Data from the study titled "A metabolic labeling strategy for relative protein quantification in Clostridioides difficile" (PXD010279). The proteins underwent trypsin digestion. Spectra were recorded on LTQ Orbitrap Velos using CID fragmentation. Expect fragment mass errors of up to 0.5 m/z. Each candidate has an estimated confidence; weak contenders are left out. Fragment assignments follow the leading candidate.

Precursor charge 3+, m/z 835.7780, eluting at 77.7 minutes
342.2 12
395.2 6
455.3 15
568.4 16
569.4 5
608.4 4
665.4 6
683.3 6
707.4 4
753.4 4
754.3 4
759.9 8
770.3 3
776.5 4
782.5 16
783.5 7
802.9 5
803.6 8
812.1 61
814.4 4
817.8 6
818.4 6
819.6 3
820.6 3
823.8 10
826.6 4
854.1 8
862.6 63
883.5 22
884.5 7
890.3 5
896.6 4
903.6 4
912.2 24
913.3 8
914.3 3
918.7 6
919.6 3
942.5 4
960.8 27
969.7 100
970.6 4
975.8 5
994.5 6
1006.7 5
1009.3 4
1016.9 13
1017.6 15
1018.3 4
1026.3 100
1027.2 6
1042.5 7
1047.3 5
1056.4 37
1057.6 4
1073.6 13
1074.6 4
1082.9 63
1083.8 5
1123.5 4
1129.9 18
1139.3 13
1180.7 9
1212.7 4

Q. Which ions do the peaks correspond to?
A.
mz,ion
969.7,y18++
1026.3,y19++
1082.9,y20++
862.6,y16++
812.1,y15++
1056.4,b20++
912.2,y17++ or b17-H2O++
883.5,b8
1129.9,b21++
782.5,b7
568.4,b5
455.3,b4
1073.6,y20-H2O++
1016.9,y19-H2O++
1139.3,y21++
342.2,b3
1180.7,b11
783.5,b7 iso1
1042.5,y9
884.5,b8 iso1
683.3,b6
395.2,y3
1006.7,b19++
569.4,b5 iso1
608.4,y5

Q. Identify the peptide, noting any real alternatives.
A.
* DLLLLDVTPLSLGIETM[Oxidation]GNVM[Oxidation]TK - 99%

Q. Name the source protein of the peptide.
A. Chaperone protein DnaK (dnaK, Q182E8), residues 360 to 382.

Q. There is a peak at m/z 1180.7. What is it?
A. m/z 1180.7 represents b11, namely the first 11 residues (DLLLLDVTPLS), charge 1+.

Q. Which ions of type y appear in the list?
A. y3, y5, y9, y15, y16, y18, y19, y20 and y21.

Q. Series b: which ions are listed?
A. b3, b4, b5, b6, b7, b8, b11, b19, b20 and b21.